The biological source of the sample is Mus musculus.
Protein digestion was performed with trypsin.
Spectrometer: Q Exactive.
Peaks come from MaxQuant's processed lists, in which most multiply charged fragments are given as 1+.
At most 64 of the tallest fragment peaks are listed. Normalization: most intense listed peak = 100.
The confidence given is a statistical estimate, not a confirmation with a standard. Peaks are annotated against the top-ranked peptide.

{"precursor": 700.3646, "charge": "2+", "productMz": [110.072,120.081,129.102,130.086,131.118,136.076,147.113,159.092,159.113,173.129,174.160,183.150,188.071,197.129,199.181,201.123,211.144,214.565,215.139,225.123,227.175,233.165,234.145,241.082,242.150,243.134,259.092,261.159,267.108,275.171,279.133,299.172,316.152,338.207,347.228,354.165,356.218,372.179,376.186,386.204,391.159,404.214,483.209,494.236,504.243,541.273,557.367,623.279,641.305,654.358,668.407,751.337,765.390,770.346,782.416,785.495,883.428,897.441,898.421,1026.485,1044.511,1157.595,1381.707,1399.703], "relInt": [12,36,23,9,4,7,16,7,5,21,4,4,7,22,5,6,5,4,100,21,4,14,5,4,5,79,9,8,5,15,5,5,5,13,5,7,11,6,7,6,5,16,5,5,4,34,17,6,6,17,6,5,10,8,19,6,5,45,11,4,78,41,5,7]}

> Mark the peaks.
147.113 (y1); 275.171 (y3); 404.214 (y4); 541.273 (y5); 654.358 (y6); 782.416 (y7); 897.441 (y8); 1044.511 (y9); 1157.595 (y10); 243.134 (b2); 356.218 (b3); 129.102 (y1-H2O); 130.086 (y1-NH3); 201.123 (y2-NH3); 386.204 (y4-H2O); 765.390 (y7-NH3); 225.123 (b2-H2O); 338.207 (b3-H2O); 215.139 (a2); 199.181 (internal-LL-CO); 227.175 (internal-LL); 233.165 (internal-LF-CO); 242.150 (internal-QL); 261.159 (internal-LF); 267.108 (internal-HE); 376.186 (internal-LFD); 391.159 (internal-FDQ); 494.236 (internal-DQLH); 504.243 (internal-LFDQ); 110.072 (imm. H); 120.081 (imm. F)

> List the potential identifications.
ELLFDQLHEGAK
Estimated probability: 0.99

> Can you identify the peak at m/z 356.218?
The signal at m/z 356.218 corresponds to b3, namely the first 3 residues (ELL), charge 1+.